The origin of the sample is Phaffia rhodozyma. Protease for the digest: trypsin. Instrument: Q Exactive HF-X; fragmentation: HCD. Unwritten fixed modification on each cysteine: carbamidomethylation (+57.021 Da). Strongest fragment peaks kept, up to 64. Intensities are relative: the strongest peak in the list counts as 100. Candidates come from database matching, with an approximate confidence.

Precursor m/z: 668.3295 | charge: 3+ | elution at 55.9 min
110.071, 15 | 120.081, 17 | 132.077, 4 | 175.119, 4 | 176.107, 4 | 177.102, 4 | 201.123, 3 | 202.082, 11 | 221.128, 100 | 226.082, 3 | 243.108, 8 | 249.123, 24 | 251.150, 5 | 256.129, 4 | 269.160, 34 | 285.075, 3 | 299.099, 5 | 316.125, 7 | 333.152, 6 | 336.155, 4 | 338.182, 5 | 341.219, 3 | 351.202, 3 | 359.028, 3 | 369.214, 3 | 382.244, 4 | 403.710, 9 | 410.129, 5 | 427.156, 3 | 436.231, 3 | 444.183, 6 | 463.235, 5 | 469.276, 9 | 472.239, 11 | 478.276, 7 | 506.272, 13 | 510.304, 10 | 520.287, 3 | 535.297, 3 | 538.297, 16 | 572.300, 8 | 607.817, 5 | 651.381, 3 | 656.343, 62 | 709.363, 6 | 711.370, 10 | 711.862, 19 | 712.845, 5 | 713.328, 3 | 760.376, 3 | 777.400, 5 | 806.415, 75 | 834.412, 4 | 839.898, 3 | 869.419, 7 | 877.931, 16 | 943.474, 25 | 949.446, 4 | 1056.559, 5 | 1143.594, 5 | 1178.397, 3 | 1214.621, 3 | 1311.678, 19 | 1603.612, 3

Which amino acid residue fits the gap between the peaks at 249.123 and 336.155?
Subtraction gives 87.032, which matches the residue mass of serine (S) (87.032).

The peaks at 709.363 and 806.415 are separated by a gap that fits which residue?
The spacing of 97.052 matches proline (P), whose residue mass is 97.053.

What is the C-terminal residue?
Arginine, written R.

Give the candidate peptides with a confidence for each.
TFSNNQPASIHPSSVNFR
ID confidence: 99%
Also possible: -

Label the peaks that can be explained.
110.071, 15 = H immonium | 120.081, 17 = F immonium | 132.077, 4 = none | 175.119, 4 = y1 | 176.107, 4 = none | 177.102, 4 = none | 201.123, 3 = internal SI | 202.082, 11 = internal SN | 221.128, 100 = a2 | 226.082, 3 = none | 243.108, 8 = internal NQ | 249.123, 24 = b2 | 251.150, 5 = internal IH | 256.129, 4 = internal PAS | 269.160, 34 = none | 285.075, 3 = none | 299.099, 5 = none | 316.125, 7 = internal SNN | 333.152, 6 = none | 336.155, 4 = b3 | 338.182, 5 = internal SIH | 341.219, 3 = none | 351.202, 3 = none | 359.028, 3 = none | 369.214, 3 = internal PASI | 382.244, 4 = none | 403.710, 9 = y7^2+ | 410.129, 5 = none | 427.156, 3 = none | 436.231, 3 = y3 | 444.183, 6 = internal SNNQ | 463.235, 5 = y8-18^2+ | 469.276, 9 = none | 472.239, 11 = y8^2+ | 478.276, 7 = none | 506.272, 13 = internal PASIH | 510.304, 10 = none | 520.287, 3 = none | 535.297, 3 = y4 | 538.297, 16 = none | 572.300, 8 = y10^2+ | 607.817, 5 = y11^2+ | 651.381, 3 = none | 656.343, 62 = y12^2+ | 709.363, 6 = y6 | 711.370, 10 = y13-18^2+ | 711.862, 19 = y13-17^2+ | 712.845, 5 = none | 713.328, 3 = none | 760.376, 3 = none | 777.400, 5 = y14^2+ | 806.415, 75 = y7 | 834.412, 4 = y15^2+ | 839.898, 3 = none | 869.419, 7 = y16-17^2+ | 877.931, 16 = y16^2+ | 943.474, 25 = y8 | 949.446, 4 = none | 1056.559, 5 = y9 | 1143.594, 5 = y10 | 1178.397, 3 = none | 1214.621, 3 = y11 | 1311.678, 19 = y12 | 1603.612, 3 = none

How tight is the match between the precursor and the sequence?
From the calculated m/z, 668.3292, an error of +0.5 ppm follows.

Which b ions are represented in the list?
b2 and b3.

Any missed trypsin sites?
No site was missed.